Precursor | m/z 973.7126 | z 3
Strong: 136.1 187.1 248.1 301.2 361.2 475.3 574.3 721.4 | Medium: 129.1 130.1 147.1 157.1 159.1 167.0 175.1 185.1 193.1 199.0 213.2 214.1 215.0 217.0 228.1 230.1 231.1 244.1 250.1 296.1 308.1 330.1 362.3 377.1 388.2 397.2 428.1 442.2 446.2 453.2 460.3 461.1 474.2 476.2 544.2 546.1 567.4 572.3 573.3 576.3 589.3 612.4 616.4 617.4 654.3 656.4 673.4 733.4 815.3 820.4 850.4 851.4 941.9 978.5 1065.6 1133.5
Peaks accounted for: 147.1 = y1, 248.1 = y2, 361.2 = y3, 475.3 = y4, 574.3 = y5, 721.4 = y6, 850.4 = y7, 978.5 = y8, 1065.6 = y9, 820.4 = y13++, 215.0 = b2, 129.1 = y1-H2O, 230.1 = y2-H2O, 231.1 = y2-NH3, 187.1 = a2, 476.2 = y4 M+1
Peptide call: DVM(+15.99)SDETNNEET(+79.97)ES(+79.97)PSQEFVNITK (prob. 40%); or DVM(+15.99)SDETNNEETES(+79.97)PS(+79.97)QEFVNITK (prob. 25%); or DVM(+15.99)S(+79.97)DETNNEETES(+79.97)PSQEFVNITK (prob. 15%); or DVM(+15.99)SDET(+79.97)NNEETES(+79.97)PSQEFVNITK (prob. 10%)
The peaks do not settle the modification site.
Source protein: Microtubule-associated protein 1B (Map1b, P14873)
Protein positions: 1138-1161
Species: Mus musculus

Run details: The specimen is from Mus musculus. MS used: Orbitrap Fusion Lumos. Fragment m/z values are accurate only to about 0.5.